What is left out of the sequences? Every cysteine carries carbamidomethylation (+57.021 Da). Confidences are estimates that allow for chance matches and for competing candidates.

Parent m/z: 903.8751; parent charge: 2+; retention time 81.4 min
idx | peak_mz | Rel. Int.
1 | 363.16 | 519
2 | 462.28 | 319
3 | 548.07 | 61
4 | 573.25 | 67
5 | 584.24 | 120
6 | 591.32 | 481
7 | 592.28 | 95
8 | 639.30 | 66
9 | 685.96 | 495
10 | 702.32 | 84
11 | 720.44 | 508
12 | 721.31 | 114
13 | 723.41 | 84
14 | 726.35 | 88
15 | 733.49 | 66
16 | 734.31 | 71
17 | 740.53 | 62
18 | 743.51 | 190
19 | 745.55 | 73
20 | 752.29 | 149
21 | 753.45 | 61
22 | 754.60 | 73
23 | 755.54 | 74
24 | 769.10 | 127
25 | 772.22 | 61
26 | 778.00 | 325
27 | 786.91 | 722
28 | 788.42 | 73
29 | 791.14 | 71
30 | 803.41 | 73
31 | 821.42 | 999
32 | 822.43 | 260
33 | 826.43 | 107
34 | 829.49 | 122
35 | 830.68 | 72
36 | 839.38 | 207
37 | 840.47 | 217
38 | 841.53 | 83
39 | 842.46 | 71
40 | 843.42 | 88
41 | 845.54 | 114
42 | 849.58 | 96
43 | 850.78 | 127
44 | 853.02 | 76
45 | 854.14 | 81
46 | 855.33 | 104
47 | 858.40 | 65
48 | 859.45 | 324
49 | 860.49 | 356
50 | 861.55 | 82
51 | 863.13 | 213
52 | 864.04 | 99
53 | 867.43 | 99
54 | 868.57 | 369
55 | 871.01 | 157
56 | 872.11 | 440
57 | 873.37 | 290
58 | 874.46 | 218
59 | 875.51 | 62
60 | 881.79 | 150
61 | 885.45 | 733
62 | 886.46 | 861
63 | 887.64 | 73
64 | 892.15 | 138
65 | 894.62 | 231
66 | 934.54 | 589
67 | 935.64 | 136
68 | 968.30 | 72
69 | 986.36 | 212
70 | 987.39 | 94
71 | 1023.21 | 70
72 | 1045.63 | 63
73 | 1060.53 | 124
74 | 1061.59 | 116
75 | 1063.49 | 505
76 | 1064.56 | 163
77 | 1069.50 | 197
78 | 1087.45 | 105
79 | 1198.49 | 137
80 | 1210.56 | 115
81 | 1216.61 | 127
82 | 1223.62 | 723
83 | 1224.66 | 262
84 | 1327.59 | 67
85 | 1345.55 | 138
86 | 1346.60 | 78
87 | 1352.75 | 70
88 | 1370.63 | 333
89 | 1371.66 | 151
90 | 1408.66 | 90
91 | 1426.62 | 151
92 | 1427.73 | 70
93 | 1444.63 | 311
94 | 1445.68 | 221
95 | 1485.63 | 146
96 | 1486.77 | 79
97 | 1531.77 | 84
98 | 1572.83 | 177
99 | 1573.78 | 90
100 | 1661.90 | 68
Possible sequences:
* AYSDM(ox)CELTEEVSEK (confidence 99%)
Elemental formula: C73H115N17O32S2; Precursor error: +1.2 ppm; Explained intensity: 59%; Bonds covered: 13 of 14; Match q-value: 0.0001; Protein: Regulator of microtubule dynamics protein 3 (RMDN3, Q96TC7); Order not shown by the fragments: E14-K15
Labelled peaks:
  363.16 y3
  462.28 y4
  573.25 y5-H2O
  584.24 b5
  591.32 y5
  592.28 y5 isotope
  685.96 y11++
  720.44 y6
  721.31 y6 isotope
  726.35 b6-H2O
  734.31 y12-H2O++
  743.51 y12++
  786.91 y13++
  803.41 y7-H2O
  821.42 y7
  822.43 y7 isotope
  855.33 b7-H2O
  868.57 y14++
  873.37 b7
  934.54 y8
  935.64 y8 isotope
  968.30 b8-H2O
  986.36 b8
  987.39 b8 isotope
  1045.63 y9-H2O
  1063.49 y9
  1064.56 y9 isotope
  1069.50 b9-H2O
  1087.45 b9
  1198.49 b10-H2O
  1216.61 b10
  1223.62 y10
  1224.66 y10 isotope
  1327.59 b11-H2O
  1345.55 b11
  1346.60 b11 isotope
  1352.75 y11-H2O
  1370.63 y11
  1371.66 y11 isotope
  1426.62 b12-H2O
  1427.73 b12-H2O isotope
  1444.63 b12
  1445.68 b12 isotope
  1485.63 y12
  1486.77 y12 isotope
  1531.77 b13
  1572.83 y13
  1573.78 y13 isotope

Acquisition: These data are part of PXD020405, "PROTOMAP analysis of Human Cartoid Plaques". The analysed material came from Homo sapiens. Sample conditions: material: carotid atherosclerotic plaque tissue; clinical group: carotid atherosclerosis; method: SDS-PAGE in-gel tryptic digest, label-free LC-MS/MS; fraction: gel band 9. Protein cleavage by trypsin. Method used for fragmentation: CID. Low-resolution MS/MS; allow 0.5 m/z on fragment masses.